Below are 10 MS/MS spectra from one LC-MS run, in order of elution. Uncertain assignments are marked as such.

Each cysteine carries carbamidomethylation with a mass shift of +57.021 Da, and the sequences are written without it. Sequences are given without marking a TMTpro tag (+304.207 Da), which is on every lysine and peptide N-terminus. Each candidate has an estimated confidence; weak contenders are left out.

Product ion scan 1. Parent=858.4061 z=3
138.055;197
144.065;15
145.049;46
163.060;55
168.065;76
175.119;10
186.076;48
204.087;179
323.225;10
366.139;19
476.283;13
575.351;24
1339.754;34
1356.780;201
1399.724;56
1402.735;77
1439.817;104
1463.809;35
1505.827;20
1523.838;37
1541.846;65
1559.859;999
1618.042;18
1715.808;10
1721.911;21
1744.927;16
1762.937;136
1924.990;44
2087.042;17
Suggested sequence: N(HexNAc2Hex5)YTVVLSTR 90%
Explained intensity: 77%
Labelled peaks:
138.055	ox HexNAc fragment
144.065	ox HexNAc fragment
168.065	ox HexNAc-2H2O
175.119	y1
186.076	ox HexNAc-H2O
204.087	ox HexNAc
366.139	ox HexHexNAc
476.283	y4
575.351	y5
1356.780	Y0
1559.859	Y1
1762.937	Y2
1924.990	Y3
2087.042	Y4

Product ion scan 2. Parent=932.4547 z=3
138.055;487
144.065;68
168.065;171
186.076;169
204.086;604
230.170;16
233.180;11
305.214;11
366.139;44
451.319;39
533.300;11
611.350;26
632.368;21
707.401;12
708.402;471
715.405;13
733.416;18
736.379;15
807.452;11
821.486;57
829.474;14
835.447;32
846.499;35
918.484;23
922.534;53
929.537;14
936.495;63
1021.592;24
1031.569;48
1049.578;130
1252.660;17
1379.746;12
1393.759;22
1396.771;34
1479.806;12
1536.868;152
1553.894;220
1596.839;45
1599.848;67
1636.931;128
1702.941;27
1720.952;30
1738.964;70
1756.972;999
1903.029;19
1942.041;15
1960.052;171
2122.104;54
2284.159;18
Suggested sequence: GGN(HexNAc3Hex3Fuc1)VTLPCK 90%
Explained intensity: 79%
Labelled peaks:
138.055	ox HexNAc fragment
144.065	ox HexNAc fragment
168.065	ox HexNAc-2H2O
186.076	ox HexNAc-H2O
204.086	ox HexNAc
305.214	cleaved tag
366.139	ox HexHexNAc
451.319	y1
533.300	b3
611.350	y2
632.368	b4
708.402	y3
715.405	b5-H2O
733.416	b5
821.486	y4
829.474	b6-NH3
846.499	b6
922.534	y5
1553.894	Y0
1756.972	Y1
1903.029	Y1+Fuc
1960.052	Y2
2122.104	Y3
2284.159	Y4

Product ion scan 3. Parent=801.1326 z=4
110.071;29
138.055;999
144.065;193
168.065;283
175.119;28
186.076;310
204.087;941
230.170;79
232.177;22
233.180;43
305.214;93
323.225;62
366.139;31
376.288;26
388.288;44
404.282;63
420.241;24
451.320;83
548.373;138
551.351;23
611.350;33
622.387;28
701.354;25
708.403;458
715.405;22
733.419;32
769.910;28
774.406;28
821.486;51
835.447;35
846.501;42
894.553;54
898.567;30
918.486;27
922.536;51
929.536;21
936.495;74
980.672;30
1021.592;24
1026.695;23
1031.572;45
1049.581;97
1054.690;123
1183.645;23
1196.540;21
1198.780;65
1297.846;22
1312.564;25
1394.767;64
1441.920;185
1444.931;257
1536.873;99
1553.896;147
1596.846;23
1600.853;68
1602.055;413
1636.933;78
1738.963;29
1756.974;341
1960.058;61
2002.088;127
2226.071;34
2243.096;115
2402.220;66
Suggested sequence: GGNVTLPCK carrying about 1648 Da of N-glycan of unsettled composition 90%
Labelled peaks:
138.055	ox HexNAc fragment
144.065	ox HexNAc fragment
168.065	ox HexNAc-2H2O
186.076	ox HexNAc-H2O
204.087	ox HexNAc
305.214	cleaved tag
366.139	ox HexHexNAc
451.320	y1
611.350	y2
708.403	y3
715.405	b5-H2O
733.419	b5
821.486	y4
846.501	b6
922.536	y5
1553.896	Y0
1756.974	Y1
1960.058	Y2

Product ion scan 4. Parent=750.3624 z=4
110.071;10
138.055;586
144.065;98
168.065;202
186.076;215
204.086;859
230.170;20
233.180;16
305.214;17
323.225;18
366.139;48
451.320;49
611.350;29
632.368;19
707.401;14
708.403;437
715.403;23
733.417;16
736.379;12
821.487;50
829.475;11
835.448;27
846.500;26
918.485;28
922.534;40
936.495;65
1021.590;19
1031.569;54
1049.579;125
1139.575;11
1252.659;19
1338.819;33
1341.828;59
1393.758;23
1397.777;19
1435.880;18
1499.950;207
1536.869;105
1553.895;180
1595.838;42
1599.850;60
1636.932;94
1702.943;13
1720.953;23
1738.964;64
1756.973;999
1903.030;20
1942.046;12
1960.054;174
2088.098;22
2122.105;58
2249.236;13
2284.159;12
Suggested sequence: GGN(HexNAc4Hex3Fuc1)VTLPCK 90%
Explained intensity: 77%
Labelled peaks:
138.055	ox HexNAc fragment
144.065	ox HexNAc fragment
168.065	ox HexNAc-2H2O
186.076	ox HexNAc-H2O
204.086	ox HexNAc
305.214	cleaved tag
366.139	ox HexHexNAc
451.320	y1
611.350	y2
632.368	b4
708.403	y3
715.403	b5-H2O
733.417	b5
821.487	y4
829.475	b6-NH3
846.500	b6
922.534	y5
1553.895	Y0
1756.973	Y1
1903.030	Y1+Fuc
1960.054	Y2
2122.105	Y3
2284.159	Y4

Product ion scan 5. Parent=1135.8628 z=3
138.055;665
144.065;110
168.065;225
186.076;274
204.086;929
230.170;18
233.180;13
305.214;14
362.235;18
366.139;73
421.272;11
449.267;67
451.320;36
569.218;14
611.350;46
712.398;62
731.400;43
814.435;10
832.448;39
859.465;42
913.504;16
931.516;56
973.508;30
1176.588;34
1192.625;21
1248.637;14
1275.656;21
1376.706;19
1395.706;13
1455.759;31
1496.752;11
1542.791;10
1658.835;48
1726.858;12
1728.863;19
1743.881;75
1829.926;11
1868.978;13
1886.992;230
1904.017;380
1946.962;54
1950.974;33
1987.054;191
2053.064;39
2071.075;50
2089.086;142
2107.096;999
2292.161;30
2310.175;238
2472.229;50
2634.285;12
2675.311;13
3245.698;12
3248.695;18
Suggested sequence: GSPGQTVN(HexNAc5Hex3)FTCK 90%
Explained intensity: 80%
Labelled peaks:
138.055	ox HexNAc fragment
144.065	ox HexNAc fragment
168.065	ox HexNAc-2H2O
186.076	ox HexNAc-H2O
204.086	ox HexNAc
305.214	cleaved tag
362.235	b1
366.139	ox HexHexNAc
421.272	a2
449.267	b2
451.320	y1
611.350	y2
712.398	y3
731.400	b5
814.435	b6-H2O
832.448	b6
859.465	y4
913.504	b7-H2O
931.516	b7
973.508	y5
1192.625	b9
1275.656	b10-H2O
1455.759	y10
1542.791	y11
1904.017	Y0
2107.096	Y1
2310.175	Y2
2472.229	Y3
2634.285	Y4

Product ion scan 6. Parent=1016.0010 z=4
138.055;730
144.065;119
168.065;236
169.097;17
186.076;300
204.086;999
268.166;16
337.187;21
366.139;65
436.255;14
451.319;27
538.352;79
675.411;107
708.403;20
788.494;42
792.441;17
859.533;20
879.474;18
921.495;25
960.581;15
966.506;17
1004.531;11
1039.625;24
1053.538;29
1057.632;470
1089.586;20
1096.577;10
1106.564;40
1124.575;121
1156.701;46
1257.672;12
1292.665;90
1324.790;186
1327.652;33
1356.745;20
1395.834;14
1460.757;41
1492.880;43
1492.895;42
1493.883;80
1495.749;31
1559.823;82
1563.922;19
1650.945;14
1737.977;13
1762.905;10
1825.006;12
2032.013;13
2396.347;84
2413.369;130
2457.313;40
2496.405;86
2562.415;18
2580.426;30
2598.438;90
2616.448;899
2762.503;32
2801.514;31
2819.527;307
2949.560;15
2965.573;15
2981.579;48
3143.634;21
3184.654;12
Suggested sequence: GN(HexNAc5Hex3Fuc1)LSSSAPAPAVPTALHSK 90%
Explained intensity: 82%
Labelled peaks:
138.055	ox HexNAc fragment
144.065	ox HexNAc fragment
168.065	ox HexNAc-2H2O
169.097	int(AP)
186.076	ox HexNAc-H2O
204.086	ox HexNAc
268.166	int(PAV)
337.187	int(APAP)
366.139	ox HexHexNAc
436.255	int(PAPAV)
451.319	y1
538.352	y2
675.411	y3
788.494	y4
859.533	y5
921.495	b7
960.581	y6
1039.625	y7-H2O
1057.632	y7
1089.586	b9
1156.701	y8
1257.672	b11
1324.790	y10
1356.745	b12
1395.834	y11
1492.880	y12
1563.922	y13
1650.945	y14
1737.977	y15
1825.006	y16
2413.369	Y0
2616.448	Y1
2762.503	Y1+Fuc
2819.527	Y2
2965.573	Y2+Fuc
2981.579	Y3
3143.634	Y4

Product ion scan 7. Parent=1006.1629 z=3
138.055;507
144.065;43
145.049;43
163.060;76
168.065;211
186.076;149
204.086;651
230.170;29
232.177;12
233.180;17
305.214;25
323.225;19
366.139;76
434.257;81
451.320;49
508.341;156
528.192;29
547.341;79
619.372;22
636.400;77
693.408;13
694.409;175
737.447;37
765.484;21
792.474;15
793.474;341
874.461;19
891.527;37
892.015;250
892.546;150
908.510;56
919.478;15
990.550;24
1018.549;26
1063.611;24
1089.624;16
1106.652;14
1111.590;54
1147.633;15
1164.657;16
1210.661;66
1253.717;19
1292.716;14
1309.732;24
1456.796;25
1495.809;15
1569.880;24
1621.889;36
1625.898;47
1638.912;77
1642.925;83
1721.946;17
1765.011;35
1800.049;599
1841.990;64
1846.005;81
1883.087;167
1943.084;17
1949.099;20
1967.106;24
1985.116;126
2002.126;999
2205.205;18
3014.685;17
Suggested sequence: no reliable match

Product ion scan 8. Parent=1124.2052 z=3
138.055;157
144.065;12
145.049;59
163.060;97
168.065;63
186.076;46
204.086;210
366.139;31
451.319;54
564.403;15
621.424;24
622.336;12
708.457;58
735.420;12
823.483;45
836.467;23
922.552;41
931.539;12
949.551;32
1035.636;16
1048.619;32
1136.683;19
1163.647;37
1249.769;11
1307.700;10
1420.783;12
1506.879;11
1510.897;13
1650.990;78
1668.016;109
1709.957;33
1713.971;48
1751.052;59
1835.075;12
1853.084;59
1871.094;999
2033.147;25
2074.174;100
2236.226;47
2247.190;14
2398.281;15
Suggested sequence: N(HexNAc2Hex8)LTIVDSGLK 90%
Explained intensity: 75%
Labelled peaks:
138.055	ox HexNAc fragment
144.065	ox HexNAc fragment
168.065	ox HexNAc-2H2O
186.076	ox HexNAc-H2O
204.086	ox HexNAc
366.139	ox HexHexNAc
451.319	y1
564.403	y2
621.424	y3
708.457	y4
823.483	y5
922.552	y6
1035.636	y7
1136.683	y8
1249.769	y9
1668.016	Y0
1871.094	Y1
2074.174	Y2
2236.226	Y3
2398.281	Y4

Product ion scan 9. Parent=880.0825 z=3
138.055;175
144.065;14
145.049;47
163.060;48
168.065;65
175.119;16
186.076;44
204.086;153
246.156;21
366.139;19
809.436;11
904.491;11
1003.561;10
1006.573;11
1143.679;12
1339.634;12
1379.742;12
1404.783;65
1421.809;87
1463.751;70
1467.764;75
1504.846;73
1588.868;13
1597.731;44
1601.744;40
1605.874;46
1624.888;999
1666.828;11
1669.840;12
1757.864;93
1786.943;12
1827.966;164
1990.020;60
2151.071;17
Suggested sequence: N(HexNAc2Hex5)VTALLMEAR 90%
Explained intensity: 72%
Labelled peaks:
138.055	ox HexNAc fragment
144.065	ox HexNAc fragment
168.065	ox HexNAc-2H2O
175.119	y1
186.076	ox HexNAc-H2O
204.086	ox HexNAc
246.156	y2
366.139	ox HexHexNAc
904.491	y8
1003.561	y9
1421.809	Y0
1624.888	Y1
1827.966	Y2
1990.020	Y3

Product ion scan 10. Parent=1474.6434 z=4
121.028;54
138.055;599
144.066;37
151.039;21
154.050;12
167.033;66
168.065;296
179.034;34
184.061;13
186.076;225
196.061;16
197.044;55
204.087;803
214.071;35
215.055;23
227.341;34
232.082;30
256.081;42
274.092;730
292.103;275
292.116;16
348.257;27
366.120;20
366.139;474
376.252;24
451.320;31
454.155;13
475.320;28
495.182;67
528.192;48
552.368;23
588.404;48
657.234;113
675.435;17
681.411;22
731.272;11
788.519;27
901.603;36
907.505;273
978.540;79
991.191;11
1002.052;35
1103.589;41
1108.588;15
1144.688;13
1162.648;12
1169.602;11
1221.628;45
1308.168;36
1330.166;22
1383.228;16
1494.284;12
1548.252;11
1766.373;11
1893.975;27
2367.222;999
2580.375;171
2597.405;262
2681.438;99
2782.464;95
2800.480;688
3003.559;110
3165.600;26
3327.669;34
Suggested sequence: AVISLLNETMNEAPEETK with an N-glycan of about 3298 Da, composition not settled 90%
Labelled peaks:
138.055	ox HexNAc fragment
144.066	ox HexNAc fragment
168.065	ox HexNAc-2H2O
186.076	ox HexNAc-H2O
204.087	ox HexNAc
274.092	ox NeuAc-H2O
292.103	ox NeuAc
348.257	a1
366.139	ox HexHexNAc
376.252	b1
451.320	y1
475.320	b2
528.192	ox Hex2HexNAc
552.368	y2
588.404	b3
657.234	ox HexHexNAcNeuAc
675.435	b4
681.411	y3
788.519	b5
901.603	b6
907.505	y5
978.540	y6
1144.688	b8
1221.628	y8
2597.405	Y0
2800.480	Y1
3003.559	Y2
3165.600	Y3
3327.669	Y4

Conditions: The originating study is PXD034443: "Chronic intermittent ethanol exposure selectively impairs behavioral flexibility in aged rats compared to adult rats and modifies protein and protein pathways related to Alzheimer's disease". Sample from Rattus norvegicus. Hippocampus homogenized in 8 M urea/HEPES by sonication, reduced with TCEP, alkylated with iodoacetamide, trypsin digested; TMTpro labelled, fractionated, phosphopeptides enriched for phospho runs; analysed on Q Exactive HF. The sample: material: hippocampus; time: aged (70 weeks old at start); tmt mix: ethanol gavage and water gavage rats; fraction: 17. The enzyme used for digestion was trypsin. Which instrument? Q Exactive HF.